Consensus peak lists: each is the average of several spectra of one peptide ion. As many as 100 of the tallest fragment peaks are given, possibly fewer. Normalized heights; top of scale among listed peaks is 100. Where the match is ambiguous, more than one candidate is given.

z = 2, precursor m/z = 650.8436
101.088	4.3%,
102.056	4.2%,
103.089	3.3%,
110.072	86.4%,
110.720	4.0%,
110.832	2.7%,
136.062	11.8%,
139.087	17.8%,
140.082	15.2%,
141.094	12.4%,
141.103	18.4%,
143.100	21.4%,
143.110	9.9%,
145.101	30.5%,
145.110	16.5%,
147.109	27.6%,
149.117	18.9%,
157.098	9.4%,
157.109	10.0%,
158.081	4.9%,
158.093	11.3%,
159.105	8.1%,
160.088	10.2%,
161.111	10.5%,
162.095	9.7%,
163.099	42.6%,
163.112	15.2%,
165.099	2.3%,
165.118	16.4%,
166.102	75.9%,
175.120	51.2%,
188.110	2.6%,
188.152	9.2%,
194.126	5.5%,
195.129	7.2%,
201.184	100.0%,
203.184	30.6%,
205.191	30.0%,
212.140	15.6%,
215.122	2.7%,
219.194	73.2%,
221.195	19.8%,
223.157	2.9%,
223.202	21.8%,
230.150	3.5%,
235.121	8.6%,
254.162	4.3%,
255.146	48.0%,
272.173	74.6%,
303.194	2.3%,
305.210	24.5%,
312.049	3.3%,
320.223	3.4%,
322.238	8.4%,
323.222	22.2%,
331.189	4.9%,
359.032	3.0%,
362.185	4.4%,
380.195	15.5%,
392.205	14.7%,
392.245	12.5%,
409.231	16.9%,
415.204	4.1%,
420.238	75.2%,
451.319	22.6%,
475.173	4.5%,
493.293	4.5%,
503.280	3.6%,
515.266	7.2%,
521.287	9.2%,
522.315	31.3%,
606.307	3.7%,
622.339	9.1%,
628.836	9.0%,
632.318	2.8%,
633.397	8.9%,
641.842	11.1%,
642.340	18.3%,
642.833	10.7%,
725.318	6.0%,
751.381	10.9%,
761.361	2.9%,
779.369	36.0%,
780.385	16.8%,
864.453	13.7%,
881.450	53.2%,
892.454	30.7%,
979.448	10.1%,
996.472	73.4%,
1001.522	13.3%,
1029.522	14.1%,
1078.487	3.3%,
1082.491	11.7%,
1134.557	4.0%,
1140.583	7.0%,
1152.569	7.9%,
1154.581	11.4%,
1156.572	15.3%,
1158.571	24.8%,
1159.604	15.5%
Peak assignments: immonium H 110.072, b1 420.238, y2 272.173, y7 881.450, y1 175.120, y2-17 255.146, b4 779.369, y4 522.315, b5 892.454, whole tag 305.210, precursor-17^2 642.340, y3 409.231, y6 780.385, int(ELH) 380.195, y3-17 392.205, b6 1029.522, a5 864.453, a6 1001.522, a1 392.245, y1-17 158.093, precursor-18^2 641.842, a4 751.381, precursor-17^2+i 642.833, y1-18 157.109, b2 521.287, a3 622.339, b6^2 515.266, a2 493.293, int(ELH-18) 362.185, y2-18 254.162, immonium E 102.056, b2-18 503.280, b4-18 761.361, b3-18 632.318
Proposed sequence: [+304.2054]-DTEELHPR
Confidence: 0.99
Chemical formula: C48[13C]7H89N16[15N]O19 | Intensity explained: 42% | Cleavages seen: 6 of 7 | Source protein: Isoleucine--tRNA ligase (ileS, P00956)

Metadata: Source organism: Escherichia coli. Fragmentation technique: HCD.